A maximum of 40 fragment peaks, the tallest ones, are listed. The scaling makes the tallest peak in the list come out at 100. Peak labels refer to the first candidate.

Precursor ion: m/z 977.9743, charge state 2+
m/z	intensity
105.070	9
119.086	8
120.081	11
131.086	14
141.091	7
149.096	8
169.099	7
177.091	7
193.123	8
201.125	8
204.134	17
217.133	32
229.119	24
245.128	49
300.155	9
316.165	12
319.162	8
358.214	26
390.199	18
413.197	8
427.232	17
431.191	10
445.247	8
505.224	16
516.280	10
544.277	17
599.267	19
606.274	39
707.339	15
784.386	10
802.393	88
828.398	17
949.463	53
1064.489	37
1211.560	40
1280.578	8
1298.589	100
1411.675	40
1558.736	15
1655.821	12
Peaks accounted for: 204.134 = y2 +GK | 319.162 = y3 +D | 390.199 = y4 +A | 505.224 = y5 +D | 606.274 = y6 +T | 802.393 = y8 +PV | 949.463 = y9 +F | 1064.489 = y10 +D | 1211.560 = y11 +F | 1298.589 = y12 +S | 1411.675 = y13 +L | 1558.736 = y14 +F | 828.398 = y15^2 +P | 229.119 = b2 +ID | 300.155 = b3 +A | 544.277 = b5 +PF | 784.386 = y8-18 | 1280.578 = y12-18 | 201.125 = a2 | 516.280 = a5 | 217.133 = internal-PF-28 | 245.128 = internal-PF | 316.165 = internal-APF | 358.214 = internal-PFL | 431.191 = internal-DAPF | 445.247 = internal-PFLS | 599.267 = internal-PVTDAD | 707.339 = internal-PFLSFD | 120.081 = immonium F
Suggested sequence: IDAPFLSFDFPVTDADGK
How sure: 0.99
Other contenders: none
Monoisotopic mass: 1953.9360 Da
Error: -1.0 ppm
Intensity explained: 88%
From protein: Altered inheritance rate of mitochondria protein 25 (AIM25, P47140)
Residues: 224-241
Residues whose order the peaks leave open: I1-D2, P11-V12, G17-K18

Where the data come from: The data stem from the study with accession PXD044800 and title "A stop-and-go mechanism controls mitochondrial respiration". The origin of the sample is Saccharomyces cerevisiae. Conditions of this sample: material: mitochondria. Enzyme: trypsin. These spectra were measured on Orbitrap Exploris 480.